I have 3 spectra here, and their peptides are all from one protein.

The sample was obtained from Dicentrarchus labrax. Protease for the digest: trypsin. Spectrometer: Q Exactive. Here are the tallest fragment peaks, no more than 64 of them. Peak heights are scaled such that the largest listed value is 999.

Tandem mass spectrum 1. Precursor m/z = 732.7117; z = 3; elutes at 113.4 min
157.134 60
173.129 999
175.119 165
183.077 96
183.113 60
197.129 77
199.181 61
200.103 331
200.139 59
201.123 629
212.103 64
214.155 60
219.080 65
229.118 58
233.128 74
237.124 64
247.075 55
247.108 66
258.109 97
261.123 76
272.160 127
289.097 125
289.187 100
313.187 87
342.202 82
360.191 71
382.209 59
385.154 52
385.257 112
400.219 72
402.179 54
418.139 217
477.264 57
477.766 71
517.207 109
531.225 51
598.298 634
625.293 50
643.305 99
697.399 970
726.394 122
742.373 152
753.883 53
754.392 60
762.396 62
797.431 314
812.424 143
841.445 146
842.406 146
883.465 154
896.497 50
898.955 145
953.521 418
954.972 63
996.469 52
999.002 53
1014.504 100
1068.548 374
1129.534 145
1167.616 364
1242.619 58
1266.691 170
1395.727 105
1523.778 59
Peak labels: 173.129 is a2; 598.298 is y4; 201.123 is b2; 953.521 is y8; 1068.548 is y9; 1167.616 is y10; 200.103 is internal AQ; 797.431 is y6; 418.139 is internal C(+57.02)QE; 1266.691 is y11; 175.119 is y1; 842.406 is y14^2; 898.955 is y15^2; 272.160 is b3; 289.097 is internal C(+57.02)Q; 726.394 is y5; 517.207 is internal C(+57.02)QEV; 1395.727 is y12; 258.109 is internal QE; 313.187 is internal LAQ; 261.123 is internal PY; 233.128 is internal PY-CO; 400.219 is b4; 762.396 is y13^2; 183.113 is b2-H2O; 382.209 is b4-H2O; 200.139 is internal AK; 1523.778 is y13; 229.118 is internal EV; 477.264 is y8^2; 402.179 is internal QLC(+57.02); 753.883 is y13-NH3^2; 531.225 is internal LC(+57.02)QE; 896.497 is y7
Sequence: SLAQLC(+57.02)QEVVDGVAKPYYR (0.99)

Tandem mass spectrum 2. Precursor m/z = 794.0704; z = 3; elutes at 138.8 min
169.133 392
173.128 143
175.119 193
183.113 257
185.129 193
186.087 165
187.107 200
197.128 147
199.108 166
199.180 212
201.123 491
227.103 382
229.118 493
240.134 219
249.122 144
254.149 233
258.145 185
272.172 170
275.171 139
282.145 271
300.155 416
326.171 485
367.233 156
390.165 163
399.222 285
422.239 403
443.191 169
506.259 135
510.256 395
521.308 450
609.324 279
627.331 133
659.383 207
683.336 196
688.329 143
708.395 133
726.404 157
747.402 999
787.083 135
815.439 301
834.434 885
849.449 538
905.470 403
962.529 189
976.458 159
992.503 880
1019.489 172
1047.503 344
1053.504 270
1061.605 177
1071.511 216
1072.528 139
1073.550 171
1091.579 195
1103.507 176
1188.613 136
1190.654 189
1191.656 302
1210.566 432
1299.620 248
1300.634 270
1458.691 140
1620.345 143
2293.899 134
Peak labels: 747.402 is y6; 834.434 is y7; 992.503 is y9; 229.118 is b2; 201.123 is a2; 326.171 is internal PEV; 521.308 is y4; 300.155 is b3; 422.239 is y3; 905.470 is y8; 510.256 is b5-H2O; 227.103 is internal PE; 399.222 is internal VALD; 609.324 is b6-H2O; 282.145 is b3-H2O; 1053.504 is b10-H2O; 1071.511 is b10; 187.107 is internal VS; 1091.579 is y10; 185.129 is internal AL; 258.145 is y2-NH3; 199.108 is internal PE-CO; 726.404 is b7; 275.171 is y2; 627.331 is b6; 708.395 is b7-H2O
Sequence: EVALDVVDTEFAVSASPEVFQK (0.99)

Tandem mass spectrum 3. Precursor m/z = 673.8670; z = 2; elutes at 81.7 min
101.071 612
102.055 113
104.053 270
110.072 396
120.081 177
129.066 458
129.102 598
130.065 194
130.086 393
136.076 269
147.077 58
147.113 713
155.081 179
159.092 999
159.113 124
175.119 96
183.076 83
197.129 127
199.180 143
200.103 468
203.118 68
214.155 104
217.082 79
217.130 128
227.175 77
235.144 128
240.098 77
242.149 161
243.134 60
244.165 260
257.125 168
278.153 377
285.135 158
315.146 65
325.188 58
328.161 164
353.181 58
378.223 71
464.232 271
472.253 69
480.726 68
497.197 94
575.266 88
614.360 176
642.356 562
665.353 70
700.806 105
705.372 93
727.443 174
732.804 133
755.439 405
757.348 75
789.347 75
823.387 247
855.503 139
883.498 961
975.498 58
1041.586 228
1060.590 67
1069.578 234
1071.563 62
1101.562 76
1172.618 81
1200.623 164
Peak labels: 159.092 is W immonium; 883.498 is b8; 147.113 is y1; 101.071 is Q immonium; 129.102 is y1-H2O; 642.356 is b6; 755.439 is b7; 130.086 is y1-NH3; 278.153 is y2; 464.232 is y3; 104.053 is M immonium; 1069.578 is b9; 1041.586 is a9; 614.360 is a6; 727.443 is a7; 1200.623 is b10; 242.149 is internal IQ; 199.180 is internal II-CO; 855.503 is a8; 102.055 is E immonium; 214.155 is internal IQ-CO; 705.372 is y5; 575.266 is y4-NH3; 1172.618 is y10-H2O; 227.175 is internal II; 378.223 is b7^2; 665.353 is precursor-NH3^2; 472.253 is b4; 315.146 is internal QW
Sequence: RSVEGIIQWMK (0.99)

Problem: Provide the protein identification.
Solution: Protein disulfide-isomerase (pdia2, A0A8C4IP19).

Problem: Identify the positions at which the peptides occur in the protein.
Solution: RSVEGIIQWMK (168-178), EVALDVVDTEFAVSASPEVFQK (222-243), SLAQLCQEVVDGVAKPYYR (388-406).

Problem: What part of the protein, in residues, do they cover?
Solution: 52 out of 606 residues (9%).